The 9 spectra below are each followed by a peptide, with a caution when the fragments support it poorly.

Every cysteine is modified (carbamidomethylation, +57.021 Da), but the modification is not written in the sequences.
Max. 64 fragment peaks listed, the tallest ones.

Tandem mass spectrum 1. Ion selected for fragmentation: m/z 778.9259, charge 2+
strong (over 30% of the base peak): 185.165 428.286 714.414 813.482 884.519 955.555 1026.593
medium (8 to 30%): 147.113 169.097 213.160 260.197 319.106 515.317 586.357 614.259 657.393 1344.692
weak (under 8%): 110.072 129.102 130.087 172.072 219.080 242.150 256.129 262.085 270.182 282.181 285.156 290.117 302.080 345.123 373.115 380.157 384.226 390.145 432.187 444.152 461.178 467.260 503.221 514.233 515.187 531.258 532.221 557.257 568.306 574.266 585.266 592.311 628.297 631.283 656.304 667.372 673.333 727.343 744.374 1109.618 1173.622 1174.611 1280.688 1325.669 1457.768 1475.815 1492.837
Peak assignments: y1 = 147.113; y2 = 260.197; y4 = 428.286; y5 = 515.317; y6 = 586.357; y7 = 657.393; y8 = 714.414; y9 = 813.482; y10 = 884.519; y11 = 955.555; y12 = 1026.593; y13 = 1173.622; y15 = 1344.692; y16 = 1457.768; b2 = 213.160; b3 = 270.182; b4 = 384.226; b5 = 531.258; b7 = 673.333; b8 = 744.374; y1-H2O = 129.102; y1-NH3 = 130.087; y15-CH4SO = 1280.688; b5-CH4SO = 467.260; b5-NH3 = 514.233; b6-NH3 = 585.266; b7-NH3 = 656.304; b8-NH3 = 727.343; a2 = 185.165; internal PA = 169.097; internal GN = 172.072; internal M[+15.9949]A = 219.080; internal AAV = 242.150; internal ASP = 256.129; internal NM[+15.9949] = 262.085; internal PAL = 282.181; internal IGN = 285.156; internal M[+15.9949]AA = 290.117; internal GNM[+15.9949] = 319.106; internal GNM[+15.9949]A = 390.145; internal IGNM[+15.9949] = 432.187
Candidate: VIGNM[+15.9949]AAAVGAASPALK, probability 0.99
Intensity explained: 87%; Residues the ladder does not order: P14-A15

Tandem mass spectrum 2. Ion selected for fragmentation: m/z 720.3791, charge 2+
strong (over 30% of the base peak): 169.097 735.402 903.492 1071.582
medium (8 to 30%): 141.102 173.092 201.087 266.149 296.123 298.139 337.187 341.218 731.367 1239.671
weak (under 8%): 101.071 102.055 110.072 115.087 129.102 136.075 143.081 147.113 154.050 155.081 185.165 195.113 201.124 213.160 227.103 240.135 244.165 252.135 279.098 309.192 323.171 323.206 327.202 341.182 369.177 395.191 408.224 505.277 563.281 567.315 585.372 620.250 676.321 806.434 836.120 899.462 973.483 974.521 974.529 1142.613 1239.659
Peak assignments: y1 = 147.113; y2 = 244.165; y3 = 341.218; y5 = 567.315; y7 = 735.402; y8 = 806.434; y9 = 903.492; y10 = 974.529; y11 = 1071.582; y12 = 1142.613; y13 = 1239.671; b2 = 201.087; b3 = 298.139; b4 = 369.177; y1-H2O = 129.102; y3-H2O = 323.206; a2 = 173.092; a4 = 341.182; internal PA-CO = 141.102; internal PA = 169.097; internal PP = 195.113; internal EP = 227.103; internal APA = 240.135; internal PAP = 266.149; internal PAPA = 337.187; internal EPAP = 395.191; internal PAPAPA = 505.277; internal PAPAPE = 563.281; Imm-E = 102.055
Candidate: AEPAPAPAPAPEPPK, probability 0.99
Intensity explained: 87%; Residues the ladder does not order: A1-E2, P9-A10, P11-E12

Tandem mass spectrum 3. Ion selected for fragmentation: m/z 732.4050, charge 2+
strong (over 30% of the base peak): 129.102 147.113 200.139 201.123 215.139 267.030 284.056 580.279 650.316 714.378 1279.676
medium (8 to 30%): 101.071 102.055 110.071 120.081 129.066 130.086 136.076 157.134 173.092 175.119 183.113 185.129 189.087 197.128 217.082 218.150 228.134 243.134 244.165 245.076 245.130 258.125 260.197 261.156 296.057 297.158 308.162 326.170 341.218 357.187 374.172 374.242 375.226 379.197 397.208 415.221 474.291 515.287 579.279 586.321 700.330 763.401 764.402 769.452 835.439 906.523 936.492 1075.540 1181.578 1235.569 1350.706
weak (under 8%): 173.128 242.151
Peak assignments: y1 = 147.113; y2 = 260.197; y8 = 769.452; y9 = 906.523; y12 = 1279.676; y13 = 1350.706; b2 = 185.129; y1-H2O = 129.102; y1-NH3 = 130.086; a2 = 157.134; internal VAG = 228.134; internal PFE = 374.172; Imm-Q = 101.071; Imm-E = 102.055; Imm-H = 110.071; Imm-F = 120.081
Candidate: IAPFEHGPVAGQIK, probability 0.90
Intensity explained: 30%; Residues the ladder does not order: P3-E5, G7-Q12

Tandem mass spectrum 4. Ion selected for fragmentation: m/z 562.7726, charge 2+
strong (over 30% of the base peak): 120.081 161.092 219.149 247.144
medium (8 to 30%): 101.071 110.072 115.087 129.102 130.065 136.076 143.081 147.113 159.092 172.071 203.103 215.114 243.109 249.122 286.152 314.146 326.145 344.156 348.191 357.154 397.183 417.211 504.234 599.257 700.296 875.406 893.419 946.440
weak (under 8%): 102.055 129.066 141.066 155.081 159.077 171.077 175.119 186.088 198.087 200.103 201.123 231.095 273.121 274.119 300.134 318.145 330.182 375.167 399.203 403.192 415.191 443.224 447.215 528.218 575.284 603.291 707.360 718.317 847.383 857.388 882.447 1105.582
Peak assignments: nothing assigned
Candidate: none found

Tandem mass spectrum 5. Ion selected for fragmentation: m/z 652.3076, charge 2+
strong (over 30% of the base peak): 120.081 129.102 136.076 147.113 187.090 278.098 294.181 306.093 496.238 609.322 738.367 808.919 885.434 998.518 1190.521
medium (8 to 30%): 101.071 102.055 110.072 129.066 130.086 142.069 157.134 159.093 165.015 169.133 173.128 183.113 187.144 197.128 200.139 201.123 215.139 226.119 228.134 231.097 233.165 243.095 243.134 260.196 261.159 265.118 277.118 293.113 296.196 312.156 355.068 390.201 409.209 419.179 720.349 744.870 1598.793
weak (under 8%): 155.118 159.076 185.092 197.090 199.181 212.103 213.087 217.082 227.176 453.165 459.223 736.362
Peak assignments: nothing assigned
Candidate: no peptide assigned

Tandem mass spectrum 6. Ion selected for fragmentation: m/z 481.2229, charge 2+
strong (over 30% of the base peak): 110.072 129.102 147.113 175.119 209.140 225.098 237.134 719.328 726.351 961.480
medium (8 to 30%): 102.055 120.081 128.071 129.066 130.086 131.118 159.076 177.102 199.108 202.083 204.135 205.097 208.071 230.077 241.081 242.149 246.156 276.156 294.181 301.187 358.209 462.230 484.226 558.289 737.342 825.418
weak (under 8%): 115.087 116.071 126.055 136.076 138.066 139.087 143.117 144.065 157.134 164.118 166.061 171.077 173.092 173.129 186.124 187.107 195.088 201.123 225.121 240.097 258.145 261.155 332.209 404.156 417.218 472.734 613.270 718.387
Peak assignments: nothing assigned
Candidate: no peptide assigned

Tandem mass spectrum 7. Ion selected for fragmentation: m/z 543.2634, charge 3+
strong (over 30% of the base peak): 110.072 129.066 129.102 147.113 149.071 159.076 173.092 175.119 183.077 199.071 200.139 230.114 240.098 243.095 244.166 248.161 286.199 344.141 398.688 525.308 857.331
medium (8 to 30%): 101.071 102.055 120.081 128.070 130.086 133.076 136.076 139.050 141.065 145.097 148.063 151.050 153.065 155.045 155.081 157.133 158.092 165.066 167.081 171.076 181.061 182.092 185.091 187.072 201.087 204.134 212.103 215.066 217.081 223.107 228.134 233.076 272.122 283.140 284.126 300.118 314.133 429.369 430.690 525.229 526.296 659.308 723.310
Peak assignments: nothing assigned
Candidate: no confident match

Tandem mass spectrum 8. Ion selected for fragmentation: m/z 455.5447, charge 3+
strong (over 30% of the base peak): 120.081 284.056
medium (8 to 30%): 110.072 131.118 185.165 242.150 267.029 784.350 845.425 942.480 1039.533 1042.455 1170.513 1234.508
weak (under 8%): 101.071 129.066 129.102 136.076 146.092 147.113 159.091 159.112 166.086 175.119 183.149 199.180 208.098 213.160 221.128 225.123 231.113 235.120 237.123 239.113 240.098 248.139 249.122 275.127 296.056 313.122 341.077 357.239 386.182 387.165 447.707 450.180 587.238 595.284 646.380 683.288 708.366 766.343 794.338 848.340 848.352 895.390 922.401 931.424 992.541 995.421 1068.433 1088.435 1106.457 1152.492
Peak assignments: nothing assigned
Candidate: unknown

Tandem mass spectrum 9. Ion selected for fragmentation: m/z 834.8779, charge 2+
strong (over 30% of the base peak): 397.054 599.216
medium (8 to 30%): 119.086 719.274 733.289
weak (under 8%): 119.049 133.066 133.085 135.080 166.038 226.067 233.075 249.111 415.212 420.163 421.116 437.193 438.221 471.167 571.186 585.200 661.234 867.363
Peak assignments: nothing assigned
Candidate: not identified

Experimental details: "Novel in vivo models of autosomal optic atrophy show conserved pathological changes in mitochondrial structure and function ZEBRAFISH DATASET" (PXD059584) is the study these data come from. Sample species: Danio rerio. 25 larval heads lysed in LYSE buffer with beads and sonication; iST kit (PreOmics) digestion; C18 nano-LC (Ultimate 3000 RSLCnano) on Q Exactive, HCD; MaxQuant label-free quantification. Protease used: trypsin. Tandem mass spectra were obtained on Q Exactive. Fragment m/z values are singly charged equivalents where a charge could be assigned, and as recorded otherwise.